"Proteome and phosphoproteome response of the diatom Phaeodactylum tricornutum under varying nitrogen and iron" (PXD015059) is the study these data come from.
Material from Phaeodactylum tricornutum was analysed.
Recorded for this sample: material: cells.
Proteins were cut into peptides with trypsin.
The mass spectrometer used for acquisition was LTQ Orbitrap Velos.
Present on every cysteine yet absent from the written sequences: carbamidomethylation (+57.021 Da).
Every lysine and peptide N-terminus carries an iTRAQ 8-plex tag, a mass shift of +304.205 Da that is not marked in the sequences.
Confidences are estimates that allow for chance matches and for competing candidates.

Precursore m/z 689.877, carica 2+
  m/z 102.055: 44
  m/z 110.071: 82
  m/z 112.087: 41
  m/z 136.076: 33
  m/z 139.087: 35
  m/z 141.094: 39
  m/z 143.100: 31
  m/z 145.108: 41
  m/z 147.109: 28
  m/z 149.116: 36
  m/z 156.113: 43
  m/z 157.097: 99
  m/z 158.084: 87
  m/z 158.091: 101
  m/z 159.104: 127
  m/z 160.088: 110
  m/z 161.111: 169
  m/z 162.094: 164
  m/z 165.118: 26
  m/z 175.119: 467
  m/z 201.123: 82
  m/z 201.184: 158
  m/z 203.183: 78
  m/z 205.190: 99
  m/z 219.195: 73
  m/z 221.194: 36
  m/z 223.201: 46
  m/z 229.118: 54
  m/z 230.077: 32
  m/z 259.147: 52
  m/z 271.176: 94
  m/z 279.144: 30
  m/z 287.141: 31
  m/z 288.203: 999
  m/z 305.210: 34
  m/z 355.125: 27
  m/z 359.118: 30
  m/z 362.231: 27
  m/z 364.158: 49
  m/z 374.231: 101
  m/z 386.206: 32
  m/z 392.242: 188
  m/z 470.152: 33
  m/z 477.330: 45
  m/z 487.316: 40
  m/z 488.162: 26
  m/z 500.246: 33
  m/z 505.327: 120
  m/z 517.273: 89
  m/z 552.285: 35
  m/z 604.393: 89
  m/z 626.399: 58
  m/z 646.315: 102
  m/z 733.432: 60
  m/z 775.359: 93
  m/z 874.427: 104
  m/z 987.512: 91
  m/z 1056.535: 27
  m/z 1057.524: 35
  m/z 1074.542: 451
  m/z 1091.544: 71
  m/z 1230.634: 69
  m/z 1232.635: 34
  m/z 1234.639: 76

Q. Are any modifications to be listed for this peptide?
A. Modifications to report: none.

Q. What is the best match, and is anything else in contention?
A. SLVEENDLR (prob. 99%)

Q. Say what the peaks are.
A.
288.203  y2
175.119  y1
392.242  b1
505.327  b2
874.427  y7
646.315  y5
158.091  y1-17
271.176  y2-17
775.359  y6
987.512  y8
604.393  b3
517.273  y4
201.123  int(VE-28)
1091.544  b7
733.432  b4
229.118  int(VE)
477.330  a2
102.055  immonium E
112.087  immonium R-17
487.316  b2-18
305.210  whole tag
500.246  y4-17
386.206  y3-17
230.077  int(ND)
359.118  int(END)
488.162  int(EEND)

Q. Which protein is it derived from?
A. SPX domain-containing protein (PTTT1_LOCUS40512, A0A8J9TC30), residues 292 to 300.

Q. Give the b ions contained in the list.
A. b1, b2, b3, b4 and b7.

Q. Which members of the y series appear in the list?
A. y1, y2, y4, y5, y6, y7 and y8.